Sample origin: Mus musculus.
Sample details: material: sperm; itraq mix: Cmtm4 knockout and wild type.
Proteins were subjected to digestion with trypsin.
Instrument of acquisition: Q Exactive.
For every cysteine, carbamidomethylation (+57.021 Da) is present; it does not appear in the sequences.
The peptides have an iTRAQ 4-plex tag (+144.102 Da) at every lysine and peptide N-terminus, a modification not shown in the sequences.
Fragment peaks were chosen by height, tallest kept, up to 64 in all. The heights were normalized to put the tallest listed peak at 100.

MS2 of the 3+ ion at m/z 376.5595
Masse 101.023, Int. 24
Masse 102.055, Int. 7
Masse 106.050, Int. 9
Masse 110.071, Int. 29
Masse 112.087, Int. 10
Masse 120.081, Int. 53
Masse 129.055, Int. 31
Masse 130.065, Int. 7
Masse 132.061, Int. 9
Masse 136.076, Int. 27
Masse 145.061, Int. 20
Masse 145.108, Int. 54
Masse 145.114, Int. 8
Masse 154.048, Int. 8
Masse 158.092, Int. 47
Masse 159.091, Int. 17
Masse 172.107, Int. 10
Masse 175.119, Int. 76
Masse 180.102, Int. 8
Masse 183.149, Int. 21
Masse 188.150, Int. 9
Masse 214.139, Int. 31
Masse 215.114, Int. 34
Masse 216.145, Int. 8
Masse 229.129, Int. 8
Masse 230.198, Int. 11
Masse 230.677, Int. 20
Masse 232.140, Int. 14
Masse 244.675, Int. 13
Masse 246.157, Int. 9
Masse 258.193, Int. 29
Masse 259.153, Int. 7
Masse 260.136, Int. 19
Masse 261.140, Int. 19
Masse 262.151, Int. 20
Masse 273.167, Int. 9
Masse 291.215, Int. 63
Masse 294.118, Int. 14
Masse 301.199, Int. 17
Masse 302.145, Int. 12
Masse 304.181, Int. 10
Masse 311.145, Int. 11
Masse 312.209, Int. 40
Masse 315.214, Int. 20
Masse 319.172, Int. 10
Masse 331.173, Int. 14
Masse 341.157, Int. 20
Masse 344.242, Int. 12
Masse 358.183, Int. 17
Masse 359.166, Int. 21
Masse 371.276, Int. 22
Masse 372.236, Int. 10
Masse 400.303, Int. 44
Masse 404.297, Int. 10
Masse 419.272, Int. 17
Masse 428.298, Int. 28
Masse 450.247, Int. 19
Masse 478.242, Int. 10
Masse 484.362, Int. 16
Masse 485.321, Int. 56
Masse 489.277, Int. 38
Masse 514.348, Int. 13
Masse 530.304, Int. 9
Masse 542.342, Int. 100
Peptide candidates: {"LGLGGPIGSGR": "99%"}
Molecular formula: C46[13C]3H86N15[15N]O14
Intensity explained: 45%
Source protein: Epimerase family protein SDR39U1 (Sdr39u1, Q5M8N4)
Measured neutral mass: 1126.657 Da
Residues whose order the peaks leave open: I7-G8
What each peak is: 112.09 [imm. R-NH3], 145.11 [whole tag], 158.09 [y1-NH3], 175.12 [y1], 215.11 [y2-NH3], 230.20 [a1], 232.14 [y2], 258.19 [b1], 302.15 [y3-NH3], 315.21 [b2], 319.17 [y3], 358.18 [y4-H2O], 359.17 [y4-NH3], 400.30 [a3], 428.30 [b3], 485.32 [b4], 489.28 [y5], 514.35 [a5], 542.34 [b5]